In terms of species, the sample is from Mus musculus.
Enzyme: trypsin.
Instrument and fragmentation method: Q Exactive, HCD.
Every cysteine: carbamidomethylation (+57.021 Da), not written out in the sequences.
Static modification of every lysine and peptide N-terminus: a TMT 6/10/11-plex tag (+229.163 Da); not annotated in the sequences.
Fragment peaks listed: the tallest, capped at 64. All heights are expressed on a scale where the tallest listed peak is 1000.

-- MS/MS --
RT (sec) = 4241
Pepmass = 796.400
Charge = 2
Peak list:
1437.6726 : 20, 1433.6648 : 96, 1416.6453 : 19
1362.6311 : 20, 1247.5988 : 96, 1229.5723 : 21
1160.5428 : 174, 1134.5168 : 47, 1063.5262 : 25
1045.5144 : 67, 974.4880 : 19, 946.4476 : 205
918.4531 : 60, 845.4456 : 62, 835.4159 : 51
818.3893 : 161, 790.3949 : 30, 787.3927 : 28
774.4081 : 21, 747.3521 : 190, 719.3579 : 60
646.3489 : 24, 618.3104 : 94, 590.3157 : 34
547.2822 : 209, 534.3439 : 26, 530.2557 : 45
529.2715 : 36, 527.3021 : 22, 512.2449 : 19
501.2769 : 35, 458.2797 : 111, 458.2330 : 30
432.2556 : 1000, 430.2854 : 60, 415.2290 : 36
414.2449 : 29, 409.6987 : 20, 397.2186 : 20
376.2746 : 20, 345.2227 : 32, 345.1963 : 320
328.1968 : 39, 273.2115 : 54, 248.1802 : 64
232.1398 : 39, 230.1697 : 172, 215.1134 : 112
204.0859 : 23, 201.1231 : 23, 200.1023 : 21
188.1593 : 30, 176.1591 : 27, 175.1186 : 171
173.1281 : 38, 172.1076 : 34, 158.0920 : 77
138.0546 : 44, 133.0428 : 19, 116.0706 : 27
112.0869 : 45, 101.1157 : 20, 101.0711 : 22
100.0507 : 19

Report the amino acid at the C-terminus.
Residue: arginine (R).

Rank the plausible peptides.
1. DICEAQVN[Deamidated]SLGR	almost certain

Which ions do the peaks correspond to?
432.26 [y4], 345.20 [b1], 547.28 [y5], 946.45 [b6], 747.35 [b4], 1160.54 [b8], 230.17 [cleaved tag], 175.12 [y1], 818.39 [b5], 215.11 [y2-NH3], 458.28 [b2], 618.31 [b3], 158.09 [y1-NH3], 1045.51 [b7], 845.45 [y8], 719.36 [a4], 430.29 [a2], 918.45 [a6], 1134.52 [y10], 112.09 [immonium R-NH3], 530.26 [y5-NH3], 328.20 [y3-NH3], 232.14 [y2], 173.13 [internal SL-CO], 415.23 [y4-NH3], 529.27 [y5-H2O], 590.32 [a3], 172.11 [internal AQ-CO], 345.22 [y3], 790.39 [a5], 414.24 [y4-H2O], 787.39 [prec-H2O 2+], 646.35 [y6], 201.12 [internal SL], 101.07 [immonium Q], 200.10 [internal AQ], 1229.57 [b9-H2O], 774.41 [y7], 133.04 [immonium C(cam)], 974.49 [y9]

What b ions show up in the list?
b1, b2, b3, b4, b5, b6, b7 and b8.

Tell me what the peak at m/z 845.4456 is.
The signal at m/z 845.4456 is annotated y8: the last 8 residues (AQVNSLGR), charge 1+.

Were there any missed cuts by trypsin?
No, none.